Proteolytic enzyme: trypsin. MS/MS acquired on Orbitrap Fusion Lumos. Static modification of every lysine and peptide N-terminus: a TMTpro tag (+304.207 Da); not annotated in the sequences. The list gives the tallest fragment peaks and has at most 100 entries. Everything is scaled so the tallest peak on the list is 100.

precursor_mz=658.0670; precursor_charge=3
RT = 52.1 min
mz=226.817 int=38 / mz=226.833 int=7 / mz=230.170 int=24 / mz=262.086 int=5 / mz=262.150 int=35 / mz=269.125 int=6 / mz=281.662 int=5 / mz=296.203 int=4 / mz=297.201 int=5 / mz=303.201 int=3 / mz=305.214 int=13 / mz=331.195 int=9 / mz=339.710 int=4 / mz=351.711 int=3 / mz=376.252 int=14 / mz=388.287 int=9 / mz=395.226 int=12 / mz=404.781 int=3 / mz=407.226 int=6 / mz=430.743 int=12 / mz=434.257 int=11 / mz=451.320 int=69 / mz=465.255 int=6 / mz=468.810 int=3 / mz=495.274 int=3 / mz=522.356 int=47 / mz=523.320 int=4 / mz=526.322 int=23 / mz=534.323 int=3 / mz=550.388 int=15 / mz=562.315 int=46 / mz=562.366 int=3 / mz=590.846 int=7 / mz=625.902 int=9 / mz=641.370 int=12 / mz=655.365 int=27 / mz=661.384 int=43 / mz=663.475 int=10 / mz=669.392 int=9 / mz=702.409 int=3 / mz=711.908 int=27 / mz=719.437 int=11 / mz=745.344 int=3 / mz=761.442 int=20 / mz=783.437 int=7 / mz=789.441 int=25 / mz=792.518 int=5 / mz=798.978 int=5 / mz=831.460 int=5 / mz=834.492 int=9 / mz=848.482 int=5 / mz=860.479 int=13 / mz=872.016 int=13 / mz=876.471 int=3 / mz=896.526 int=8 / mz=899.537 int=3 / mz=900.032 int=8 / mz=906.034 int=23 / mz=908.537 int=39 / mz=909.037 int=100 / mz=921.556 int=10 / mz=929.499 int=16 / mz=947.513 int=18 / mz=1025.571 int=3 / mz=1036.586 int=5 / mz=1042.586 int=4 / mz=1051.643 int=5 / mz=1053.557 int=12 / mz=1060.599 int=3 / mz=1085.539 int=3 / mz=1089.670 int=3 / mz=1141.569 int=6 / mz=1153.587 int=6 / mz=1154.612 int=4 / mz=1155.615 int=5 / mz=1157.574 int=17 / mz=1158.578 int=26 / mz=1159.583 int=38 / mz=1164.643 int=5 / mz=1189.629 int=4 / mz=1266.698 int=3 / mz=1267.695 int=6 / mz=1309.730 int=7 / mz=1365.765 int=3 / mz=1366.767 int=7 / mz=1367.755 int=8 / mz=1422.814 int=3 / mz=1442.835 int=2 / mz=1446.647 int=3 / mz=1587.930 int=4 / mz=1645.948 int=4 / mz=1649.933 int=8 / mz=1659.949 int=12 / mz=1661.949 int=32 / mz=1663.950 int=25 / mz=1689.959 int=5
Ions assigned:
451.320,y1 +K
550.388,y2 +V
663.475,y3 +L
792.518,y4 +E
921.556,y5 +E
1036.586,y6 +D
1164.643,y8 +GA
798.978,y9++ +K
376.252,b1 +A
404.781,b2++ +K
468.810,b4++ +GA
1051.643,b5 +D
526.322,b5++
590.846,b6++ +E
1309.730,b7 +E
655.365,b7++
1422.814,b8 +L
711.908,b8++
761.442,b9++ +V
305.214,tag ion
Putative peptide: AKGADEELVK
Confidence in the match: 99%
Mods: only the fixed ones | Chemical formula: C69[13C]21H153N15[15N]6O26 | Calculated mass: 1971.1822 Da | Error: -1.5 ppm | Bonds covered: 8 of 9 | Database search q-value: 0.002 | Cleavage: one end was not made by the enzyme | Order taken from the database: G3-A4